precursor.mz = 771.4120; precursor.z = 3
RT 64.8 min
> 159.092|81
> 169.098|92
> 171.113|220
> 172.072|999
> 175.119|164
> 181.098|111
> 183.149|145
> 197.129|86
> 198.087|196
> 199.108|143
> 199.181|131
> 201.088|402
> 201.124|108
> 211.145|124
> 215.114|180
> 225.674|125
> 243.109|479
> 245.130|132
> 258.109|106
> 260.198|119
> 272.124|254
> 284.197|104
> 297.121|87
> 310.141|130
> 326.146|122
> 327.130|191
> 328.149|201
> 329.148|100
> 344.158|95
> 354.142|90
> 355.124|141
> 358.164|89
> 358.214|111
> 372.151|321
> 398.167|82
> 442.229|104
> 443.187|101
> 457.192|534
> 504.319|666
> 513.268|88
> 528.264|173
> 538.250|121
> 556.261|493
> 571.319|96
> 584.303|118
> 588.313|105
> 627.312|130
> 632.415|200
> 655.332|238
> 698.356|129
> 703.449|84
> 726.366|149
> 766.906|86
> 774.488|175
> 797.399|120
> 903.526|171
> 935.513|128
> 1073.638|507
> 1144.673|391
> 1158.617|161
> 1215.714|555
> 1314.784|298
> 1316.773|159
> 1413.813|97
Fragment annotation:
internal AP 169.098
internal VA 171.113
b2 172.072
internal PT-H2O 181.098
internal PT 199.108
internal AE 201.088
a3 215.114
b3 243.109
internal PF 245.130
internal GAE 258.109
y2 260.198
internal AEA 272.124
internal PTE-H2O 310.141
internal PTE 328.149
internal GAEA 329.148
a4 344.158
b4-H2O 354.142
internal EEV 358.164
internal PFI 358.214
b4 372.151
b5 443.187
internal PTEE 457.192
y4 504.319
internal PTEEV 556.261
y5 632.415
internal PTEEVV 655.332
y6 703.449
y7 774.488
y8 903.526
y18^2 935.513
y10 1073.638
y11 1144.673
y12 1215.714
y13 1314.784
Best candidate: [Carbamidomethyl]-GGAEAPTEEVVAAGLEAAKPFIK [0.65]
Neutral mass: 2311.214 Da

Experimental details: The sample was taken from Streptomyces peucetius subsp. caesius. Proteolytic enzyme: trypsin. Which instrument and fragmentation? Q Exactive HF and HCD.